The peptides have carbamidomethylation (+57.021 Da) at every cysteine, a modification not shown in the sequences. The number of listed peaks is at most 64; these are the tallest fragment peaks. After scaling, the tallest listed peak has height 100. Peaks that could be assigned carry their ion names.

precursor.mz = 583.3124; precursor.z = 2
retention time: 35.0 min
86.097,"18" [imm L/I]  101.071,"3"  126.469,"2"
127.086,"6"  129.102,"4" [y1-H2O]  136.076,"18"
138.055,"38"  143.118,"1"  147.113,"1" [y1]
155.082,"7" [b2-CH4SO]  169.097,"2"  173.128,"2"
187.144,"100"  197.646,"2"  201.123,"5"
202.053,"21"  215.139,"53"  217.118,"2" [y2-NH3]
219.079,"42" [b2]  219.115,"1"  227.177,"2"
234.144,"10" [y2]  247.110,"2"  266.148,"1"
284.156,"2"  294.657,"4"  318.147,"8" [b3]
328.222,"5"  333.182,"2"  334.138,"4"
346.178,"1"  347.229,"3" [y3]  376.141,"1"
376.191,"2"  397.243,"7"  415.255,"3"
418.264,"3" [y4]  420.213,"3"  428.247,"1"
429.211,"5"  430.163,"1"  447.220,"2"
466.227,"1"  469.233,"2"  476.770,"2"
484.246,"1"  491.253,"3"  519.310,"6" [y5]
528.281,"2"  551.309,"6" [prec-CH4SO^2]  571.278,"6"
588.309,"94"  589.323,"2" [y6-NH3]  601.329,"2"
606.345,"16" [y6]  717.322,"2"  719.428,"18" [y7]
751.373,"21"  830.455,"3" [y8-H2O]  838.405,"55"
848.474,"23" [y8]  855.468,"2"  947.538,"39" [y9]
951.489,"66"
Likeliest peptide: AM[Oxidation]VEISTALSK
Match confidence: 99%
Error: +3.6 ppm
Matched intensity: 27%
Protein match: U-box domain-containing protein (SMACR_04077, A0A8S8ZK50)
Species: Sordaria macrospora
Probable co-eluting peptide: TILSYPASTGR (2+, m/z 583.31): b2 215.139, b3 328.222, b4 415.255, y5 491.253, y6 588.309, y7 751.373, y8 838.405, y9 951.489

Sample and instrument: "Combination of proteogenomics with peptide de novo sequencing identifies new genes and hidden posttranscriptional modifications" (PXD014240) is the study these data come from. The origin of the sample is Sordaria macrospora. Experimental condition: strain: R19027 (wild type); genotype: wild type; genome: PRJNA391581; material: mycelium; time: 7 days; medium: BMM liquid medium; method: trypsin digestion, pH 8. The proteins underwent trypsin digestion.